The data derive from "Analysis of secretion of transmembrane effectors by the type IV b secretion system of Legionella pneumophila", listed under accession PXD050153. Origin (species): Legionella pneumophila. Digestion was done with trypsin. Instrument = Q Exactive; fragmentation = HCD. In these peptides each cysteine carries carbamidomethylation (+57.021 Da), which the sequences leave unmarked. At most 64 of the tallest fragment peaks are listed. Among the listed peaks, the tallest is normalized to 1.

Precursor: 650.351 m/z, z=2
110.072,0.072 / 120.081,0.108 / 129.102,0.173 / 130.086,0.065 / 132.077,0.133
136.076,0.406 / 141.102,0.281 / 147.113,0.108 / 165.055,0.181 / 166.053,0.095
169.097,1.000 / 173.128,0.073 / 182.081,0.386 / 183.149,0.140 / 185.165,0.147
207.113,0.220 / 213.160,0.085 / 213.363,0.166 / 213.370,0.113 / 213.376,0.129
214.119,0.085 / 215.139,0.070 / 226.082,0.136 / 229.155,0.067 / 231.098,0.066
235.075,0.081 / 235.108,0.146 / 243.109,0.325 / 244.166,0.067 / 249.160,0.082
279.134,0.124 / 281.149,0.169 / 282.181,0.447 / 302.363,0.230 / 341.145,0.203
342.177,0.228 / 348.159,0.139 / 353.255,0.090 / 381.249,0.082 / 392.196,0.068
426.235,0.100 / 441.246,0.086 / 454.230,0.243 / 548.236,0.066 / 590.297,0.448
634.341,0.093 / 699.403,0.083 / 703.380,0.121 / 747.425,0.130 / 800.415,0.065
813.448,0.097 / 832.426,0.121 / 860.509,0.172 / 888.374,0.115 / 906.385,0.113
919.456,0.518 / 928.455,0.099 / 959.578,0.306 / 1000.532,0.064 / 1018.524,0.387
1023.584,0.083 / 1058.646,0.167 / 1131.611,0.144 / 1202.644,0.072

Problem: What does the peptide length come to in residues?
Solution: 13 residues.

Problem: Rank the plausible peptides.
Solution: PAIVSELPTMGGK
P(correct): 99%
Other contenders: none

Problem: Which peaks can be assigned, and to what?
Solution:
129.102 y1-H2O
130.086 y1-NH3
141.102 a2
147.113 y1
169.097 b2
282.181 b3
353.255 a4
381.249 b4
392.196 y4
590.297 y6
703.380 y7
832.426 y8
919.456 y9
1018.524 y10
1131.611 y11
1202.644 y12

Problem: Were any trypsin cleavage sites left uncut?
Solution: The peptide contains none.

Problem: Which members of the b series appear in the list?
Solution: b2, b3 and b4.